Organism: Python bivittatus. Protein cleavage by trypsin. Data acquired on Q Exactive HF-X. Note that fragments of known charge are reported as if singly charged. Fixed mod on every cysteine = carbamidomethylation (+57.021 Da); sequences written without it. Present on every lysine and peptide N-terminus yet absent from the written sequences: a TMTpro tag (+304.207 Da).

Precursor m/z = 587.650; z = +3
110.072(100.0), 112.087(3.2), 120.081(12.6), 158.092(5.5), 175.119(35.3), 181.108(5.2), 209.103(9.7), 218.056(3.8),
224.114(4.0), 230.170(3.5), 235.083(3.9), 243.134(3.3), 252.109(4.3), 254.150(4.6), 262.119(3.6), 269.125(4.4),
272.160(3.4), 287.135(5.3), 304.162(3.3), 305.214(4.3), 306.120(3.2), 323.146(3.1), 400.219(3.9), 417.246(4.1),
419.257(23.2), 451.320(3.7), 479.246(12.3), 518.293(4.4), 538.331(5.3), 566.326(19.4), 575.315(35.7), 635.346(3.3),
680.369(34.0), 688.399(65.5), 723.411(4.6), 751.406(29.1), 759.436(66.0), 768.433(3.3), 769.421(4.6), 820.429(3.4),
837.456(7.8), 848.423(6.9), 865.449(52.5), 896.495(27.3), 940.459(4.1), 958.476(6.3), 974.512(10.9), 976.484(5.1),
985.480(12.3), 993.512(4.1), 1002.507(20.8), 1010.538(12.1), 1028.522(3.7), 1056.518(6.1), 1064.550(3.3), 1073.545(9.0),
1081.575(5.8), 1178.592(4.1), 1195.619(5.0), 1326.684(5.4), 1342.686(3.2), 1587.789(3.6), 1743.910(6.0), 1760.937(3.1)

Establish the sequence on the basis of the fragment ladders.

The precursor is at m/z 587.650, its charge is 3+, and its neutral mass is 1759.928 Da.

y series from the C-terminal end, starting value H2O + H+ (19.018):
y1 175.119: +156.101 = R
y2 304.162: +129.043 = E
y3 417.246: +113.084 = L/I
y4 518.293: +101.047 = T
y5 575.315: +57.022 = G
y6 688.399: +113.084 = L/I
y7 759.436: +71.037 = A
y8 896.495: +137.059 = H
y9 1010.538: +114.043 = N
y10 1081.575: +71.037 = A
y11 1195.619: +114.044 = N
y12 1342.686: +147.067 = F
What remains between the final y ion and the whole peptide (MH+)? 418.25 = N with the terminal +304.21

Here is the b series, read from the N-terminus and starting from a proton (1.007):
b1 419.257: +418.250 = N with the terminal +304.21
b2 566.326: +147.069 = F
b3 680.369: +114.043 = N
b4 751.406: +71.037 = A
b5 865.449: +114.043 = N
b6 1002.507: +137.058 = H
b7 1073.545: +71.038 = A

The matched peptide is NFNANHALGTLER, calculated mass 1759.929 Da. Telling L from I takes more than these masses.

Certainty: very high
Peak identities:
immonium H	110.072
immonium R-NH3	112.087
immonium F	120.081
y1-NH3	158.092
y1	175.119
int HA-CO	181.108
int HA	209.103
int NH-CO	224.114
int LE	243.134
int NH	252.109
int LGT-H2O	254.150
int FN	262.119
int LGT	272.160
y2-NH3	287.135
y2	304.162
whole tag	305.214
int ANH	323.146
y3-NH3	400.219
y3	417.246
b1	419.257
y4	518.293
a2	538.331
b2	566.326
y5	575.315
b3	680.369
y6	688.399
a4	723.411
b4	751.406
y7	759.436
a5	837.456
b5-NH3	848.423
b5	865.449
y8	896.495
a6	974.512
b6-NH3	985.480
y9-NH3	993.512
b6	1002.507
y9	1010.538
b7-NH3	1056.518
y10-NH3	1064.550
b7	1073.545
y10	1081.575
y11-NH3	1178.592
y11	1195.619
b10-H2O	1326.684
y12	1342.686
parent	1760.937